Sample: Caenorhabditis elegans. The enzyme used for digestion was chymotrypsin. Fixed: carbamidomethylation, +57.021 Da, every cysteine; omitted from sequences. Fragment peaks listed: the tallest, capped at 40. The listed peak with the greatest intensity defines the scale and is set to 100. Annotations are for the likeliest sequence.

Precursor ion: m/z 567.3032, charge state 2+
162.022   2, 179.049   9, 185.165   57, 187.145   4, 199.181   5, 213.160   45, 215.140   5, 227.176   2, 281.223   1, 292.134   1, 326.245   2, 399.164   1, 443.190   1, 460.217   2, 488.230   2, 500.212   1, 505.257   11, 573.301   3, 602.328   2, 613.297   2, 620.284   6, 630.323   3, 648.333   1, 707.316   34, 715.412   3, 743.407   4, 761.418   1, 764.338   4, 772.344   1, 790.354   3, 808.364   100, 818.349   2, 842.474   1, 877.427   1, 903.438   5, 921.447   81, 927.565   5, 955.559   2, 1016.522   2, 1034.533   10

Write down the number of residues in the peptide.
10 residues.

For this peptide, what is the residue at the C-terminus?
Cysteine, written C.

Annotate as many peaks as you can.
y1 +C 179.049 | y2 +L 292.134 | y4 +RG 505.257 | y5 +D 620.284 | y6 +S 707.316 | y7 +T 808.364 | y8 +I 921.447 | y9 +L 1034.533 | b2 +VL 213.160 | b3 +I 326.245 | b8 842.474 | b9 +L 955.559 | y4-NH3 488.230 | y7-H2O 790.354 | y8-H2O 903.438 | y9-H2O 1016.522 | a2 185.165 | a9 927.565 | int. IT-CO 187.145 | int. LI-CO 199.181 | int. IT 215.140 | int. LI 227.176 | int. TSDR 460.217

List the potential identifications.
VLITSDRGLC (confidence 99%)

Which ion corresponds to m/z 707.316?
The ion observed at m/z 707.316 is y6. It represents the last 6 residues (SDRGLC), charge 1+.

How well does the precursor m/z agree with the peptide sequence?
Using the theoretical m/z of 567.3028, one obtains an error of +0.7 ppm.

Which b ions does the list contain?
b2, b3, b8 and b9.

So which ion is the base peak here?
At m/z 808.364 the ion is y7, which denotes the last 7 residues (TSDRGLC), charge 1+.